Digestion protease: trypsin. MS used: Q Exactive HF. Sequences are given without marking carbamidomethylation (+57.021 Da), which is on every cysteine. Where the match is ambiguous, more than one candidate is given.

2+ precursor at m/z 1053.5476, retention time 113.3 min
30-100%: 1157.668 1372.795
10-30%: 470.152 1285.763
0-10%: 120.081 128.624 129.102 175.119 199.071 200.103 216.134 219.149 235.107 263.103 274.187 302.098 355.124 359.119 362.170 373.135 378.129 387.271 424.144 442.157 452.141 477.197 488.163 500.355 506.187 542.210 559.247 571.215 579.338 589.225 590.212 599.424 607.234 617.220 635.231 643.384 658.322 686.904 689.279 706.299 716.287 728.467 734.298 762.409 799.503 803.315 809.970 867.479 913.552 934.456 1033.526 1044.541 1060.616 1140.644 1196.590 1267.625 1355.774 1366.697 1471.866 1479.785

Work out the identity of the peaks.
y1 +R at 175.119, y2 +V at 274.187, y3 +L at 387.271, y4 +L at 500.355, y5 +V at 599.424, y6 +E at 728.467, y7 +A at 799.503, y8 +N at 913.552, y9 +F at 1060.616, y10 +P at 1157.668, y10++ at 579.338, y11 +K at 1285.763, y11++ at 643.384, y12 +S at 1372.795, y12++ at 686.904, y13 +V at 1471.866, y14++ +F at 809.970, y15++ +D at 867.479, b4 at 373.135, b5 +D at 488.163, b6 +F at 635.231, b7 +V at 734.298, y10-NH3 at 1140.644, y12-NH3 at 1355.774, b4-H2O at 355.124, b5-H2O at 470.152, b6-H2O at 617.220, b7-H2O at 716.287, b8-H2O at 803.315, a6 at 607.234, a7 at 706.299, p-H2O++ at 1044.541, int(SK) at 216.134, int(DF-CO) at 235.107, int(DF) at 263.103, int(ADD) at 302.098, int(GADD) at 359.119, int(DFV) at 362.170, int(DDF) at 378.129, int(DDFV) at 477.197, int(PFNAE) at 559.247, int(PFNAEV) at 658.322, imm(F) at 120.081

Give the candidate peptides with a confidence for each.
- EGADDFVSKPFNAEVLLVR (confidence 99%)